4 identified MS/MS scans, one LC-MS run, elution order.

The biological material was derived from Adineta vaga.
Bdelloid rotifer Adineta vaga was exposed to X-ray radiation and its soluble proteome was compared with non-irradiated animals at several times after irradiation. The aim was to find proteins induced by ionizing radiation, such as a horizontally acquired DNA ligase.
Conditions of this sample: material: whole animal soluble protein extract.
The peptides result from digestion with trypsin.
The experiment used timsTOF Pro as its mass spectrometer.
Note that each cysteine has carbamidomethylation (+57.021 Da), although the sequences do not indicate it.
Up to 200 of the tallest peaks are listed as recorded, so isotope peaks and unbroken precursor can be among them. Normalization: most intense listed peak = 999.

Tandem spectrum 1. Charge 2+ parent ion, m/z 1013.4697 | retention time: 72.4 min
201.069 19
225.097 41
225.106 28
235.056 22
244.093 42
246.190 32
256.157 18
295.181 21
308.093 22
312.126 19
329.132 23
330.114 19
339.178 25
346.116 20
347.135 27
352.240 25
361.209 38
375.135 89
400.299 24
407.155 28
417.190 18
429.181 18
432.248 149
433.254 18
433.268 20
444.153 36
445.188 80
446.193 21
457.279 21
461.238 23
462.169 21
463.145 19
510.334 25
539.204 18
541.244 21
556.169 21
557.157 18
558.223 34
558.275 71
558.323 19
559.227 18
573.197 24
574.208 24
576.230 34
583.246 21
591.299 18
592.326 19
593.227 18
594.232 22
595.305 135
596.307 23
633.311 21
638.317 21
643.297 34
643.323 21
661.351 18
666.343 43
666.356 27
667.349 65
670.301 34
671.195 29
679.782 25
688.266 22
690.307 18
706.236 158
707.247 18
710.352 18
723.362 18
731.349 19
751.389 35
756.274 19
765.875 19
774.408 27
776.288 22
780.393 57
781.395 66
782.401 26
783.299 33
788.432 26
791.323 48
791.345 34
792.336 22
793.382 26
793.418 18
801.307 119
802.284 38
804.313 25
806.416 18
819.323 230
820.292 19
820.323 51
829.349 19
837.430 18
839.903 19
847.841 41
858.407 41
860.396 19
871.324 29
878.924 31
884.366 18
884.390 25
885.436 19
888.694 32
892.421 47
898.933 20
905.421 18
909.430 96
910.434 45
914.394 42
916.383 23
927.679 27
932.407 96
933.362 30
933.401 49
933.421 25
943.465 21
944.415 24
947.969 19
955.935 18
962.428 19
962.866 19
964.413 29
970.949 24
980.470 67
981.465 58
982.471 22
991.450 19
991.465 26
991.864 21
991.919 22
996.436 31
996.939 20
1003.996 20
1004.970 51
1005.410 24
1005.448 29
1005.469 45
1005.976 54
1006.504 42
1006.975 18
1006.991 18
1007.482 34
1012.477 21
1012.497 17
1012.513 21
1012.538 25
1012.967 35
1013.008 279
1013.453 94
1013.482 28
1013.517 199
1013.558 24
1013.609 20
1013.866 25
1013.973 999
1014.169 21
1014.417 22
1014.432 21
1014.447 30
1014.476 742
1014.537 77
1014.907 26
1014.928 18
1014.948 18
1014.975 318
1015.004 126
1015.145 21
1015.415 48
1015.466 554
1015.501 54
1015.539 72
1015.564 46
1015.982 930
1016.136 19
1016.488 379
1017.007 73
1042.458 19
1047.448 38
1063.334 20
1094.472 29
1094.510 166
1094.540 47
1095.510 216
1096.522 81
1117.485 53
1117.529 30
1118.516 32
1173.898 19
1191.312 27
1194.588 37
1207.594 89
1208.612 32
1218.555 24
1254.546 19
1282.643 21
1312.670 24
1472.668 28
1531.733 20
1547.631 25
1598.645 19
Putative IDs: {"DQMSEDLINAENAYADVK": "90%"}
Order not shown by the fragments: E5-D6, D16-K18
Fragment ions: 244.093 -> b2 | 347.135 -> a3 | 361.209 -> y3 | 375.135 -> b3 | 432.248 -> y4 | 433.254 -> y4 13C | 444.153 -> b4-H2O | 462.169 -> b4 | 573.197 -> b5-H2O | 595.305 -> y5 | 596.307 -> y5 13C | 666.343 -> y6 | 706.236 -> b6 | 780.393 -> y7 | 791.323 -> a7 | 801.307 -> b7-H2O | 802.284 -> b7-NH3 | 819.323 -> b7 | 820.323 -> b7 13C | 909.430 -> y8 | 910.434 -> y8 13C | 914.394 -> b8-H2O | 932.407 -> b8 | 955.935 -> y17^2+ | 980.470 -> y9 | 981.465 -> y9 13C | 982.471 -> y9 13C2 | 1013.453 -> p^2+ | 1094.510 -> y10 | 1095.510 -> y10 13C | 1096.522 -> y10 13C2 | 1117.485 -> b10 | 1207.594 -> y11

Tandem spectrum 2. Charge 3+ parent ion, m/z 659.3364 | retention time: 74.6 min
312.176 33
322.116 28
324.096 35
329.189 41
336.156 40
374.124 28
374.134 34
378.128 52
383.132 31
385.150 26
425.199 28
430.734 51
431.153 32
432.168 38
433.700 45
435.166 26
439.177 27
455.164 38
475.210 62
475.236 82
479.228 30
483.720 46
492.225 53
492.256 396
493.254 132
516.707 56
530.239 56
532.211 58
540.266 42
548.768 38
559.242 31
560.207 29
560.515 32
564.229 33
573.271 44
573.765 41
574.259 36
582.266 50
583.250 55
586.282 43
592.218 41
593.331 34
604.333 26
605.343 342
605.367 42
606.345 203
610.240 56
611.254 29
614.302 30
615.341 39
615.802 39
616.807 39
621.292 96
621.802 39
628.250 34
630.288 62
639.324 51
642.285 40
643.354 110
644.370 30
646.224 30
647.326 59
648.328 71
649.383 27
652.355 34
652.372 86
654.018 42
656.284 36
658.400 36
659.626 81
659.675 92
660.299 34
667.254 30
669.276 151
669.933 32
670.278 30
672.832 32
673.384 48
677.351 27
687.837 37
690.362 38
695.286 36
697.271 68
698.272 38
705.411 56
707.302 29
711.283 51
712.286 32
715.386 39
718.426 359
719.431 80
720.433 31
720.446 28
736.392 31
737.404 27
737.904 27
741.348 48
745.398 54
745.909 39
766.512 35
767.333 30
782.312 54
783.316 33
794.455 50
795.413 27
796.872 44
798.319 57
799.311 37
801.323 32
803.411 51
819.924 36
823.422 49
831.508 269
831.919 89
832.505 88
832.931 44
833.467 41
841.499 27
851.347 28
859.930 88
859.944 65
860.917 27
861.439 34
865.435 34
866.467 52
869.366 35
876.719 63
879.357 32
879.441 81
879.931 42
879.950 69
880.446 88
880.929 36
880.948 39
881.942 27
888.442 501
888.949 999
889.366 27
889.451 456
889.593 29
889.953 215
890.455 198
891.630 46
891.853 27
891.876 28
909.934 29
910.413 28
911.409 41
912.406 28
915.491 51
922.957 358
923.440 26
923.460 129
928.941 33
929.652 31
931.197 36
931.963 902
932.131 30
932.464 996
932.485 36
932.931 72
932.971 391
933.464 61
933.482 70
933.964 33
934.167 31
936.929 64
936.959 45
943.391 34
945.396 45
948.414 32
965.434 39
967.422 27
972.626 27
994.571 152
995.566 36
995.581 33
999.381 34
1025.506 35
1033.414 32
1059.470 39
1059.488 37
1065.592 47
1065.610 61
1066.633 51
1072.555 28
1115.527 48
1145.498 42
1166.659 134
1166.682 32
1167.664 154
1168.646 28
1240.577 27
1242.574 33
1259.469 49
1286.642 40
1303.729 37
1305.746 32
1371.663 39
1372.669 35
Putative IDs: {"LSGGGDWHTAYLLIYGPR": "99%"}
Order not shown by the fragments: G4-D6, G16-R18
Fragment ions: 329.189 -> y3 | 336.156 -> int. TAY | 475.236 -> y4-NH3 | 492.256 -> y4 | 605.343 -> y5 | 606.345 -> y5 13C | 643.354 -> y11-H2O^2+ | 652.372 -> y11^2+ | 718.426 -> y6 | 719.431 -> y6 13C | 720.433 -> y6 13C2 | 736.392 -> y12-H2O^2+ | 745.398 -> y12^2+ | 831.508 -> y7 | 832.505 -> y7 13C | 859.930 -> y15^2+ | 879.441 -> y16-H2O^2+ | 879.931 -> y16-NH3^2+ | 879.950 -> y16-H2O^2+ 13C | 880.446 -> y16-H2O^2+ 13C2 | 880.948 -> y16-H2O^2+ 13C3 | 888.442 -> y16^2+ | 888.949 -> y16^2+ 13C | 889.451 -> y16^2+ 13C2 | 889.953 -> y16^2+ 13C3 | 911.409 -> b9 | 912.406 -> b9 13C | 922.957 -> y17-H2O^2+ | 923.440 -> y17-NH3^2+ | 923.460 -> y17-H2O^2+ 13C | 931.963 -> y17^2+ | 932.464 -> y17^2+ 13C | 932.971 -> y17^2+ 13C2 | 994.571 -> y8 | 995.566 -> y8 13C | 995.581 -> y8 13C | 1065.610 -> y9 | 1145.498 -> b11 | 1166.659 -> y10 | 1167.664 -> y10 13C | 1240.577 -> b12-H2O | 1303.729 -> y11 | 1371.663 -> b13 | 1372.669 -> b13 13C

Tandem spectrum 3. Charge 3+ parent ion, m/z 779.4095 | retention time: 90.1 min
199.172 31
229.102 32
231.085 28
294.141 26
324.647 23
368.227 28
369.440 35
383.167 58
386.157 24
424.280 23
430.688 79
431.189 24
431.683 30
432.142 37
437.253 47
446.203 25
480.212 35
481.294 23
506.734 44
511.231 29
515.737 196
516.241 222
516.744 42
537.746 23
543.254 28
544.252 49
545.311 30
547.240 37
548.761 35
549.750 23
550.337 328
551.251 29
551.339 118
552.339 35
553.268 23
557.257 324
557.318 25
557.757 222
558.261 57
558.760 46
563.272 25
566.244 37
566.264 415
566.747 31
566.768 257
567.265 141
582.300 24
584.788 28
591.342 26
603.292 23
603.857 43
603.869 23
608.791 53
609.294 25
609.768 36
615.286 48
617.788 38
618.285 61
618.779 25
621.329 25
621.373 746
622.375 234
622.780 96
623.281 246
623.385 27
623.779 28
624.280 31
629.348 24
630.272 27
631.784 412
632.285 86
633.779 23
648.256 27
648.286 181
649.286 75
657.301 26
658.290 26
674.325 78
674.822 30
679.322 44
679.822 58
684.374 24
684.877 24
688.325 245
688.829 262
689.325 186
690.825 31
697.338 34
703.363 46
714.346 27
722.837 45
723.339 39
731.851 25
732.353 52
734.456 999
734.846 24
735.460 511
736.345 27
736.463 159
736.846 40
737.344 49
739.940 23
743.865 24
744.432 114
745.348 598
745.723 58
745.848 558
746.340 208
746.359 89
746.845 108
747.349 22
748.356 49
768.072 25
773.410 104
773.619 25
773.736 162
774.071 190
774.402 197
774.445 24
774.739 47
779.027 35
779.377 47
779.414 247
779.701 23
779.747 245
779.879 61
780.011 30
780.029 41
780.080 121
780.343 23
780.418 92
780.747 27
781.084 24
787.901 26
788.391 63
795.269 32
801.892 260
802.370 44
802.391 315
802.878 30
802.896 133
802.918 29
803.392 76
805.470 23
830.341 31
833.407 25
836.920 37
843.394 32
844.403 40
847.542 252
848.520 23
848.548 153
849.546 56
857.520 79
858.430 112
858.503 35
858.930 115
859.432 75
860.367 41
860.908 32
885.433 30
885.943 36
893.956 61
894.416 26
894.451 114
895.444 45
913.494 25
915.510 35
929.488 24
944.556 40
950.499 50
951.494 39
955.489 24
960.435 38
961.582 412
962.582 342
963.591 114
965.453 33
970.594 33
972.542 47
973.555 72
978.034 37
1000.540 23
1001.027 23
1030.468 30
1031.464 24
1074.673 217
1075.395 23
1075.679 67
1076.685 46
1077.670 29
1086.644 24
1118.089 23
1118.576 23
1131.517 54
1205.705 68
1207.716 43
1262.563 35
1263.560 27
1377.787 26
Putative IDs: {"TSGHQHPDVATMLNILALVYR": "99%"}
Order not shown by the fragments: S2-H4, V19-R21
Fragment ions: 324.647 -> b6^2+ | 383.167 -> b4 | 424.280 -> y7^2+ | 430.688 -> b8^2+ | 431.189 -> b8^2+ 13C | 437.253 -> y3 | 480.212 -> b9^2+ | 481.294 -> y8^2+ | 506.734 -> b10-H2O^2+ | 511.231 -> b5 | 515.737 -> b10^2+ | 516.241 -> b10^2+ 13C | 516.744 -> b10^2+ 13C2 | 550.337 -> y4 | 551.339 -> y4 13C | 552.339 -> y4 13C2 | 557.257 -> b11-H2O^2+ | 557.757 -> b11-H2O^2+ 13C | 558.261 -> b11-H2O^2+ 13C2 | 558.760 -> b11-H2O^2+ 13C3 | 566.264 -> b11^2+ | 566.768 -> b11^2+ 13C | 567.265 -> b11^2+ 13C2 | 615.286 -> int. PDVATM | 621.373 -> y5 | 622.375 -> y5 13C | 622.780 -> b12-H2O^2+ | 623.281 -> b12-NH3^2+ | 623.779 -> b12-NH3^2+ 13C | 624.280 -> b12-NH3^2+ 13C2 | 630.272 -> b6-H2O | 631.784 -> b12^2+ | 632.285 -> b12^2+ 13C | 648.286 -> b6 | 649.286 -> b6 13C | 679.322 -> b13-H2O^2+ | 679.822 -> b13-NH3^2+ | 688.325 -> b13^2+ | 688.829 -> b13^2+ 13C | 689.325 -> b13^2+ 13C2 | 734.456 -> y6 | 735.460 -> y6 13C | 736.345 -> b14-H2O^2+ | 736.463 -> y6 13C2 | 736.846 -> b14-NH3^2+ | 737.344 -> b14-NH3^2+ 13C | 745.348 -> b7 | 773.410 -> p-H2O^3+ | 773.736 -> p-NH3^3+ | 774.071 -> p-NH3^3+ 13C | 774.402 -> p-NH3^3+ 13C2 | 774.739 -> p-NH3^3+ 13C3 | 779.414 -> p^3+ | 779.747 -> p^3+ 13C | 801.892 -> b15^2+ | 802.391 -> b15^2+ 13C | 802.896 -> b15^2+ 13C2 | 803.392 -> b15^2+ 13C3 | 847.542 -> y7 | 848.548 -> y7 13C | 849.546 -> y7 13C2 | 858.430 -> b16^2+ | 858.930 -> b16^2+ 13C | 859.432 -> b16^2+ 13C2 | 860.367 -> b8 | 885.433 -> b17-NH3^2+ | 893.956 -> b17^2+ | 894.451 -> b17^2+ 13C | 913.494 -> y16^2+ | 944.556 -> y8-NH3 | 950.499 -> b18^2+ | 961.582 -> y8 | 962.582 -> y8 13C | 963.591 -> y8 13C2 | 1030.468 -> b10 | 1031.464 -> b10 13C | 1074.673 -> y9 | 1075.679 -> y9 13C | 1076.685 -> y9 13C2 | 1118.089 -> y20^2+ | 1131.517 -> b11 | 1205.705 -> y10 | 1262.563 -> b12 | 1263.560 -> b12 13C | 1377.787 -> y12

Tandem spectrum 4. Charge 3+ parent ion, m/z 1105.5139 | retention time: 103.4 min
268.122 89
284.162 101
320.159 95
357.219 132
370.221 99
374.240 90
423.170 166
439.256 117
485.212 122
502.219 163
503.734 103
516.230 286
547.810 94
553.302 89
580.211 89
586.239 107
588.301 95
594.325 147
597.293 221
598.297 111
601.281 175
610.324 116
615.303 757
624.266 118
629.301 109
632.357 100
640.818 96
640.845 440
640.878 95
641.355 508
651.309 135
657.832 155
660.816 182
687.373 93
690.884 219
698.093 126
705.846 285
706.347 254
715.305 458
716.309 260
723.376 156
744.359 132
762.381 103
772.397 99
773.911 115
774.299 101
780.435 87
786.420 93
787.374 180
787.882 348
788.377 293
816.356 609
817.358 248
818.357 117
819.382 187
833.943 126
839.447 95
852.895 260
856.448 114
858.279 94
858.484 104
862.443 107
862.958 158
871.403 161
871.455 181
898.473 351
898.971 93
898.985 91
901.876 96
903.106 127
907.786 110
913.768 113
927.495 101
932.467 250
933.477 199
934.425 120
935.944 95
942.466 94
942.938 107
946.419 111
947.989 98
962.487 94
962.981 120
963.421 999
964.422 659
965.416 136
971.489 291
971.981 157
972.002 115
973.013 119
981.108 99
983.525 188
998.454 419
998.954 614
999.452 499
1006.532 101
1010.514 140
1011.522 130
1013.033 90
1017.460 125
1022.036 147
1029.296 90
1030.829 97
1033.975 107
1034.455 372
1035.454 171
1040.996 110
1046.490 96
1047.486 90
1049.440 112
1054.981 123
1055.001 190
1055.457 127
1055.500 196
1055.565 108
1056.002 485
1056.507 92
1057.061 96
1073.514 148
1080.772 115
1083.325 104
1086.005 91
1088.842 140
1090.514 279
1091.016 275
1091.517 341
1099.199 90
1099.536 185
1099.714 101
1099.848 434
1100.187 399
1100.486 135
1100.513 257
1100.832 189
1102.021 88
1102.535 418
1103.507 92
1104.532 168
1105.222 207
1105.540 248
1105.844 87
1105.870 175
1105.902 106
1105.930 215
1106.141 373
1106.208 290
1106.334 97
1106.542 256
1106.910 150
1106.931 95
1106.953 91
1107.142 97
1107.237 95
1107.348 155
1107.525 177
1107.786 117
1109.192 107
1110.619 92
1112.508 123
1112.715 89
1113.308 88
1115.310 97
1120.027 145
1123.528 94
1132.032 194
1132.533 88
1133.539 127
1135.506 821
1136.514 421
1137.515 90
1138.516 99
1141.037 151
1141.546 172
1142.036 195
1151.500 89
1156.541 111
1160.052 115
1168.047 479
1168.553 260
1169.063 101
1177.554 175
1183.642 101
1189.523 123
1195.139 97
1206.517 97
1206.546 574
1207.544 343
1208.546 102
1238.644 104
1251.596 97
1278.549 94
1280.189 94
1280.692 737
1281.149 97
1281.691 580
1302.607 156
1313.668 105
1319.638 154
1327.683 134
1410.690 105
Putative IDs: {"VIDELLMHGLCEYMYQLATAFTDFYDR": "90%"}
Order not shown by the fragments: V1-C11, D23-R27
Fragment ions: 320.159 -> int. TAF | 423.170 -> int. MYQ | 651.309 -> y11-H2O^2+ | 705.846 -> b12^2+ | 706.347 -> b12^2+ 13C | 715.305 -> y5 | 716.309 -> y5 13C | 787.374 -> b13^2+ | 816.356 -> y6 | 817.358 -> y6 13C | 818.357 -> y6 13C2 | 852.895 -> b14^2+ | 871.403 -> y14^2+ | 934.425 -> b15^2+ | 963.421 -> y7 | 964.422 -> y7 13C | 998.454 -> b16^2+ | 998.954 -> b16^2+ 13C | 999.452 -> b16^2+ 13C2 | 1017.460 -> y16^2+ | 1034.455 -> y8 | 1035.454 -> y8 13C | 1046.490 -> b17-NH3^2+ | 1055.001 -> b17^2+ | 1055.500 -> b17^2+ 13C | 1056.002 -> b17^2+ 13C2 | 1056.507 -> b17^2+ 13C3 | 1090.514 -> b18^2+ | 1091.016 -> b18^2+ 13C | 1091.517 -> b18^2+ 13C2 | 1099.848 -> p-NH3^3+ | 1100.187 -> p-NH3^3+ 13C | 1100.513 -> p-NH3^3+ 13C2 | 1132.032 -> b19-H2O^2+ | 1132.533 -> b19-H2O^2+ 13C | 1135.506 -> y9 | 1136.514 -> y9 13C | 1137.515 -> y9 13C2 | 1138.516 -> y9 13C3 | 1141.037 -> b19^2+ | 1141.546 -> b19^2+ 13C | 1168.047 -> b20-NH3^2+ | 1168.553 -> b20-NH3^2+ 13C | 1169.063 -> b20-NH3^2+ 13C2 | 1189.523 -> y10-NH3 | 1206.546 -> y10 | 1207.544 -> y10 13C | 1208.546 -> y10 13C2 | 1302.607 -> y11-NH3 | 1319.638 -> y11 | 1410.690 -> b12